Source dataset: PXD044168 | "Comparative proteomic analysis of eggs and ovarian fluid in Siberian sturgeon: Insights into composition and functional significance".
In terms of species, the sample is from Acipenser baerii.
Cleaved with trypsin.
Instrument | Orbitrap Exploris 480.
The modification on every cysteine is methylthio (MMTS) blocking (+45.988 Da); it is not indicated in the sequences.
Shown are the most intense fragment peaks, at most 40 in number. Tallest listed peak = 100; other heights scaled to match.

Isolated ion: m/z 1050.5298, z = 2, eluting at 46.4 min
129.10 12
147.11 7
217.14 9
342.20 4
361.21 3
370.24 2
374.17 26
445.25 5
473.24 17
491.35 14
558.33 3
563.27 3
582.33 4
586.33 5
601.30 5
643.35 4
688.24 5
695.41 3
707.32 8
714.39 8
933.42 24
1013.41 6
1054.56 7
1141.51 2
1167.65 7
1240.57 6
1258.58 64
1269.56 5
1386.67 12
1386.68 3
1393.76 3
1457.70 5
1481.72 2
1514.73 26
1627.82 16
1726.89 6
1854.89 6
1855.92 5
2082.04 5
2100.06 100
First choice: MLEVLGAKPDLPEGSSDDVK (99%)
Chemical formula: C90H150N22O33S; Intensity explained: 85%; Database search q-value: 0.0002; Precursor neutral mass: 2099.045 Da; Order not shown by the fragments: M1-L2, P9-D10, P12-E13, G14-S15, S16-D17
Explained peaks:
* 147.11 = y1
* 361.21 = y3
* 563.27 = y5
* 707.32 = y7
* 933.42 = y9
* 1258.58 = y12
* 1386.68 = y13
* 1457.70 = y14
* 1514.73 = y15
* 1627.82 = y16
* 1726.89 = y17
* 1855.92 = y18
* 374.17 = b3
* 473.24 = b4
* 586.33 = b5
* 643.35 = b6
* 714.39 = b7
* 1054.56 = b10
* 1167.65 = b11
* 1854.89 = b18
* 129.10 = y1-H2O
* 1240.57 = y12-H2O
* 217.14 = a2
* 445.25 = a4
* 558.33 = a5
* 2100.06 = precursor
* 342.20 = int. LEV
* 370.24 = int. LGAK